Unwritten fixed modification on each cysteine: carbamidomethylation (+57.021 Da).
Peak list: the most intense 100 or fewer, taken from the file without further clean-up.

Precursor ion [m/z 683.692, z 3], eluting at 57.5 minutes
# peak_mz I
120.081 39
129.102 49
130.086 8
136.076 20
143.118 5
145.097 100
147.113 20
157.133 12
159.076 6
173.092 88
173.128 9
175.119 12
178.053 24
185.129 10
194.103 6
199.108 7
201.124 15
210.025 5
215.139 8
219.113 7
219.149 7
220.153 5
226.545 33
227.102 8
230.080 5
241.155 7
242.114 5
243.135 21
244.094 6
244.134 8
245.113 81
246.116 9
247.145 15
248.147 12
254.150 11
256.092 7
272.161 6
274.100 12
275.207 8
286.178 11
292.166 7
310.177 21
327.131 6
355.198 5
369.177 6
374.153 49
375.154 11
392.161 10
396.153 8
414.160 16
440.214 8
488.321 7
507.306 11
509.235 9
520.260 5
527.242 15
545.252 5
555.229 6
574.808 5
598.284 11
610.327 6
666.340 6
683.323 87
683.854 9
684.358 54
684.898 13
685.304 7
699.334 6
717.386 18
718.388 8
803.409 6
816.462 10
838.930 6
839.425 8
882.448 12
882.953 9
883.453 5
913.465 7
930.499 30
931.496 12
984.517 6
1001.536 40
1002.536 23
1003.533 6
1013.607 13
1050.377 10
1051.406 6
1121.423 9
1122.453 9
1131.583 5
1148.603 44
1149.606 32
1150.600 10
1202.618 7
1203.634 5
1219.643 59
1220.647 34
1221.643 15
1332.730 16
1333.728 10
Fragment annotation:
ion	m/z
imm F	120.081
y1-H2O	129.102
y1-NH3	130.086
a2	145.097
y1	147.113
AL-CO internal	157.133
SA internal	159.076
b2	173.092
LS-CO internal	173.128
AL internal	185.129
LS internal	201.124
TI internal	215.139
AF internal	219.113
AN[Deamidated]G internal	244.094
ALS-H2O internal	254.150
ALS internal	272.161
y2	275.207
b3	286.178
b4-H2O	355.198
y4	488.321
y10^2	574.808
b7-H2O	598.284
y11^2	610.327
b8-H2O	699.334
y6	717.386
y6 iso1	718.388
y15^2	803.409
y7	816.462
y16^2	838.930
y16^2 iso1	839.425
y17^2	882.448
y17^2 iso1	882.953
y17^2 iso2	883.453
y8-NH3	913.465
y8	930.499
y8 iso1	931.496
y9-NH3	984.517
y9	1001.536
y9 iso1	1002.536
y9 iso2	1003.533
y10-NH3	1131.583
y10	1148.603
y10 iso1	1149.606
y10 iso2	1150.600
y11-NH3	1202.618
y11	1219.643
y11 iso1	1220.647
y11 iso2	1221.643
y12	1332.730
y12 iso1	1333.728
Putative IDs: {"TALSAN[Deamidated]GTIAFANVNDNVKK": "95%"}
Modified residues: deamidation on N6 | Molecular formula: C88H145N25O31 | Explained intensity: 55% | Observed mass: 2048.054 Da

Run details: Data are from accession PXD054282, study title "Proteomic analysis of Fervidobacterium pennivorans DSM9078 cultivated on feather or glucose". Species sampled: Fervidobacterium pennivorans DSM 9078. The sample: strain: DSM 9078; genome: CP003260. For digestion, trypsin was used. Instrument of acquisition: Orbitrap Exploris 480.